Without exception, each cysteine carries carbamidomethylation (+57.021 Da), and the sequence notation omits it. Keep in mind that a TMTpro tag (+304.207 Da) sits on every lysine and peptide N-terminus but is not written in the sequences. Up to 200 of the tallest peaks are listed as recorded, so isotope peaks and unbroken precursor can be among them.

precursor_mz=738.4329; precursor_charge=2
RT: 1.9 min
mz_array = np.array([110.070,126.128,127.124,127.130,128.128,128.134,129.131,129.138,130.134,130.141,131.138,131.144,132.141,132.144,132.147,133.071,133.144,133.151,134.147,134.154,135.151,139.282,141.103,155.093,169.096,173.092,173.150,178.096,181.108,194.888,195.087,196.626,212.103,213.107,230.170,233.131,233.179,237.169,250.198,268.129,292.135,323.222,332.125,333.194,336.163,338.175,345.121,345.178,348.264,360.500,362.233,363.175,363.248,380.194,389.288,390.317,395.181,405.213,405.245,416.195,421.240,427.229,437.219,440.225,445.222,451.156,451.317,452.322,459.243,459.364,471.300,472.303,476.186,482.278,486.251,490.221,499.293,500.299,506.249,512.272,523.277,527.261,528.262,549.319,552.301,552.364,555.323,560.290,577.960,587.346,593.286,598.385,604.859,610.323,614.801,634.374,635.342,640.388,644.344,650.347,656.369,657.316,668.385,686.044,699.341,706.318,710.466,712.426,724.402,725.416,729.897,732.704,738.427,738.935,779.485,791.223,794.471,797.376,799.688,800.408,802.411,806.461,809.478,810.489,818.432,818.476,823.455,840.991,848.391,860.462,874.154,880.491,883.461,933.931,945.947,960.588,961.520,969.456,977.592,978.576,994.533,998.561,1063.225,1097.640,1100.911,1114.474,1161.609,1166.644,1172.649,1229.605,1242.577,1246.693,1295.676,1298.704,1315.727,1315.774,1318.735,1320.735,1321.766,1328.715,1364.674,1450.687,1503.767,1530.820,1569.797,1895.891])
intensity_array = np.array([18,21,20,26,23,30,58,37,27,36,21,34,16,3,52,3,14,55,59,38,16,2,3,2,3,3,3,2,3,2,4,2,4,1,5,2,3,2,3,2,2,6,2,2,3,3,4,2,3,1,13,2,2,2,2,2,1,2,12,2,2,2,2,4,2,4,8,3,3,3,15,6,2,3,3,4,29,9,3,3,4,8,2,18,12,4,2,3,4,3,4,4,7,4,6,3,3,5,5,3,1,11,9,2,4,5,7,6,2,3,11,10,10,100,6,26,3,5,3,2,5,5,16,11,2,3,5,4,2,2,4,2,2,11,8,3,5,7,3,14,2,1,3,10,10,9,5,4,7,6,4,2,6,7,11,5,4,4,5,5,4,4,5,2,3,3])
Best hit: GHPAPNFK (near certain)
Chemical formula: C56[13C]14H108N14[15N]4O16
Precursor error: -2.0 ppm
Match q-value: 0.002
Protein match: Peroxiredoxin-1 (PRDX1, Q06830)
Position in protein: 9-16
Organism: Homo sapiens
Neutral mass: 1474.851 Da
Peak identities:
110.07 imm. H
126.13 reporter ion
127.12 reporter ion
127.13 reporter ion
128.13 reporter ion
128.13 reporter ion
129.13 reporter ion
129.14 reporter ion
130.13 reporter ion
130.14 reporter ion
131.14 reporter ion
131.14 reporter ion
132.14 reporter ion
132.14 reporter ion
132.15 reporter ion
133.14 reporter ion
133.15 reporter ion
134.15 reporter ion
134.15 reporter ion
135.15 reporter ion
362.23 b1
405.25 y4(2+)
451.32 y1
452.32 y1 13C
471.30 a2
472.30 a2 13C
499.29 b2
500.30 b2 13C
527.26 PAPNF internal
528.26 PAPNF internal 13C
598.39 y2
712.43 y3
738.43 parent(2+)
809.48 y4
860.46 b6-H2O

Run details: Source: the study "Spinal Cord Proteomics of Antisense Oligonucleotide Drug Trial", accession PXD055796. Sampled organism(s): Homo sapiens. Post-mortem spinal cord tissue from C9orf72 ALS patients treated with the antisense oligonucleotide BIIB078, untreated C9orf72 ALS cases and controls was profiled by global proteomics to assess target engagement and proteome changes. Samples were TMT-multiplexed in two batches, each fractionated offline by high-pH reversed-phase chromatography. Sample details: run type: fraction series; material: spinal cord tissue; extract: high-pH reversed-phase peptide fraction; fraction: 05. Digestion: trypsin. Mass spectrometer Orbitrap Astral, fragmentation HCD.